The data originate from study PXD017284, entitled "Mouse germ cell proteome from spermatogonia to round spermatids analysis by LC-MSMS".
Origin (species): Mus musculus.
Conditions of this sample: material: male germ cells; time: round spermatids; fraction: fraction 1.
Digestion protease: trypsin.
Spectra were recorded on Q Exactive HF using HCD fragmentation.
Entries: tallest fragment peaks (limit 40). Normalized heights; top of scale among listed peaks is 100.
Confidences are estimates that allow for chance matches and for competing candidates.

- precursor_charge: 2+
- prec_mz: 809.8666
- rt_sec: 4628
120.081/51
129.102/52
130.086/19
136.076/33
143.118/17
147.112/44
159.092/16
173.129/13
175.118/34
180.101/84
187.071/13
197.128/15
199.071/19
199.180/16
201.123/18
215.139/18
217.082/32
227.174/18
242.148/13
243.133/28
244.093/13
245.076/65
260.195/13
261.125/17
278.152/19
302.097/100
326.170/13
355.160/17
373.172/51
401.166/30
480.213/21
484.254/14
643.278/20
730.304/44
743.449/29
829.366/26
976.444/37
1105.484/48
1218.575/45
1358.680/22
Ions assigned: y1 = 147.112, y2 = 278.152, y4 = 480.213, y5 = 643.278, y6 = 730.304, y7 = 829.366, y9 = 1105.484, y10 = 1218.575, b2 = 245.076, b3 = 302.097, b4 = 401.166, y1-18 = 129.102, y1-17 = 130.086, y2-17 = 261.125, a2 = 217.082, a4 = 373.172, internal EG = 187.071, internal IE-28 = 215.139, internal IE = 243.133, imm. F = 120.081, imm. Y = 136.076
Best candidate: N(deam)EGVIEFVSYSDMK
Probability correct: 0.98
Alternative assignments: none
PTMs: deamidation on N1
Formula: C71H107N15O26S
Calculated monoisotopic mass: 1617.7232 Da
Precursor error: -2.8 ppm
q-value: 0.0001
Taxon: Mus musculus
Observed mass: 1617.719 Da
Order not shown by the fragments: N1-E2, E6-F7, S11-D12